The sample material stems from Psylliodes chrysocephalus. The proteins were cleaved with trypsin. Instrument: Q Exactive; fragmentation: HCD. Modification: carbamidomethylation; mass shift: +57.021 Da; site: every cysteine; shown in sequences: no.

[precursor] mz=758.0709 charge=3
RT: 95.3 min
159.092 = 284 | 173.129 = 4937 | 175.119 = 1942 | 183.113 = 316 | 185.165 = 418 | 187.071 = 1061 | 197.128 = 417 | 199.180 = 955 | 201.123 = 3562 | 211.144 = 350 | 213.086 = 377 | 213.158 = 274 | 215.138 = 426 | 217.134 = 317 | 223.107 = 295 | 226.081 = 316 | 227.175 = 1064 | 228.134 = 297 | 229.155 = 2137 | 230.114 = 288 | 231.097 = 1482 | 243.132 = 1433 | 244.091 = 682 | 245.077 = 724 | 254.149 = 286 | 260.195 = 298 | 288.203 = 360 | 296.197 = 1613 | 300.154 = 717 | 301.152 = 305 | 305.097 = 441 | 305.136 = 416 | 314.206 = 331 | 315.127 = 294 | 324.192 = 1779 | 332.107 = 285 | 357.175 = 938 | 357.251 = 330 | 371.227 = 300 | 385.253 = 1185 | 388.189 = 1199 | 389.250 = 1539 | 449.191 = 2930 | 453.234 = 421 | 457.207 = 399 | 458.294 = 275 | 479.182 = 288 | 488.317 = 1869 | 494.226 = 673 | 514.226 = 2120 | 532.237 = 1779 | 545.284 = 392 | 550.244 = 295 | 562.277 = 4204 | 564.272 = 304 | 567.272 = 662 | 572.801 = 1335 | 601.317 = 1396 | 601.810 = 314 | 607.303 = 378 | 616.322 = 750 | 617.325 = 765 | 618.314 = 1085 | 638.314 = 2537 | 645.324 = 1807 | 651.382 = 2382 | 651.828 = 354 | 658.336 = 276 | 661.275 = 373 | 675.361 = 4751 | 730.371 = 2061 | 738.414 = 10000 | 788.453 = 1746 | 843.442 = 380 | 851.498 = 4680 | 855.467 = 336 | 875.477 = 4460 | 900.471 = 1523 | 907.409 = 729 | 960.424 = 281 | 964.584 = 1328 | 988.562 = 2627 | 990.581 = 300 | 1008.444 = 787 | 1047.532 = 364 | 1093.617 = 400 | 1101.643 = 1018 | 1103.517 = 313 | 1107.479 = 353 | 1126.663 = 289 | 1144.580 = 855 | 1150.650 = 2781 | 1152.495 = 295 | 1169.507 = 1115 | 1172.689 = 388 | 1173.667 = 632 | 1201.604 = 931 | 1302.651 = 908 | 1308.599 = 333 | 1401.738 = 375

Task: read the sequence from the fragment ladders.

With m/z 758.0709 and charge 3+, the precursor has a neutral mass of 2271.191 Da.

Reading from the C-terminal end, the y series starts at water plus a proton (19.018):
y1 175.119: +156.101 = R
y2 288.203: +113.084 = L/I
y3 385.253: +97.050 = P
y4 545.284: +160.031 = C(+57.02)
y5 616.322: +71.038 = A
y6 730.371: +114.049 = N
y7 843.442: +113.071 = L/I
y8 900.471: +57.029 = G
y9 1047.532: +147.061 = F
y10 1144.580: +97.048 = P
y11 1201.604: +57.024 = G
y12 1302.651: +101.047 = T
y13 1401.738: +99.087 = V
MH+ exceeds the last y ion by 870.46, corresponding to a stretch that the mass alone does not identify

b series read N-terminus first; origin at a proton (1.007):
b? 388.189: +387.182 = a stretch that the mass alone does not identify
b? 532.237: +144.048 = a gap (could be G + S, in either order)
b? 645.324: +113.087 = L/I

Across the two ladders, b 645.324 to the complement of y 1401.738: 226.14 = a stretch that the mass alone does not identify

What the steps support is (387.182 Da)(144.048 Da)L(226.14 Da)VTGPFGLNACPLR; they leave the rest open. Mass does not tell L from I, so L stands for either.

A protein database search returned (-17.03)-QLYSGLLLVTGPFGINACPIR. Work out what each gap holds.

- (-17.03)-QLY: calculated 387.179, observed 387.182
- SG: calculated 144.053, observed 144.048
- LL: calculated 226.168, observed 226.14
Whole peptide: calculated 2271.209 Da, measured 2271.191.

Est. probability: 90%
Marked peaks: 175.119 is y1+; 197.128 is a2+; 288.203 is y2+; 296.197 is internal-LVT-H2O; 300.154 is y5-NH3++; 314.206 is internal-LVT; 357.175 is y6-NH3++; 371.227 is internal-SGLL; 385.253 is y3+; 388.189 is b3+; 457.207 is b4-H2O+; 514.226 is b5-H2O+; 532.237 is b5+; 545.284 is y4+; 572.801 is y10++; 601.317 is y11++; 616.322 is y5+; 617.325 is a6+; 645.324 is b6+; 651.828 is y12++; 730.371 is y6+; 843.442 is y7+; 900.471 is y8+; 1047.532 is y9+; 1144.580 is y10+; 1201.604 is y11+; 1302.651 is y12+; 1401.738 is y13+
Probable second peptide in the scan: TVFSDELDTLGELISYVTLR, charge 3, m/z 757.73; its peaks: 201.123 is b2+; 389.250 is y3+; 488.317 is y4+; 651.382 is y5+; 738.414 is y6+; 851.498 is y7+; 964.584 is y8+; 1008.444 is b9+; 1093.617 is y9+; 1150.650 is y10+